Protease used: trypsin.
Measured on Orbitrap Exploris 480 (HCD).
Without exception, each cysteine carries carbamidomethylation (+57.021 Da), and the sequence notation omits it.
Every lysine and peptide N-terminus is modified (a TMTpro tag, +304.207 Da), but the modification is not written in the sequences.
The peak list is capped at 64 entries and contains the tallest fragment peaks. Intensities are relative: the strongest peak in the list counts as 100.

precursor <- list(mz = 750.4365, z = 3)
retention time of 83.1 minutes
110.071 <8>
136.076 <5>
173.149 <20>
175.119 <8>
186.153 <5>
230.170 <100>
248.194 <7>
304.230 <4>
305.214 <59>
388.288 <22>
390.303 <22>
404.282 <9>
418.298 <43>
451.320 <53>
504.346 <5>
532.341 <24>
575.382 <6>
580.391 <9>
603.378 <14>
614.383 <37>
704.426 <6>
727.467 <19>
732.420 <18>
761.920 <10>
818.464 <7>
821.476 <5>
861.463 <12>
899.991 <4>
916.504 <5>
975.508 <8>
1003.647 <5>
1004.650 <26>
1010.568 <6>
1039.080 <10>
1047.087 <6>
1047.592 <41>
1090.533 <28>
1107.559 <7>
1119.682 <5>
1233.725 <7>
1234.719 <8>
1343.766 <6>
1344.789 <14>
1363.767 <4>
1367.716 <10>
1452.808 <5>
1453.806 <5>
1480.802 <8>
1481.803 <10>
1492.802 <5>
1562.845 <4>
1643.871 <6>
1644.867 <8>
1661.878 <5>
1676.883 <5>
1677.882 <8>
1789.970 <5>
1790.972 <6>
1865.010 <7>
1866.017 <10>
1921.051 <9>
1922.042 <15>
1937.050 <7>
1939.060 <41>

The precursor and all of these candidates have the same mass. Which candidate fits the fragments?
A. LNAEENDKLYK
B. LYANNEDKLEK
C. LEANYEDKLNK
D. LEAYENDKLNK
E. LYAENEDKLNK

Answer: A (LNAEENDKLYK). b and y ion matches: 15 for A, 4 for B, 5 for C, 4 for D and 4 for E.

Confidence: 0.99
Marked peaks:
305.214 tag ion
451.320 y1
418.298 b1
614.383 y2
1090.533 b7
532.341 b2
390.303 a1
727.467 y3
732.420 b4
603.378 b3
861.463 b5
761.920 b8 2+
580.391 y4 2+
975.508 b6
818.464 b9 2+
575.382 a3
704.426 a4
916.504 y10 2+
504.346 a2
136.076 Imm-Y
899.991 b10 2+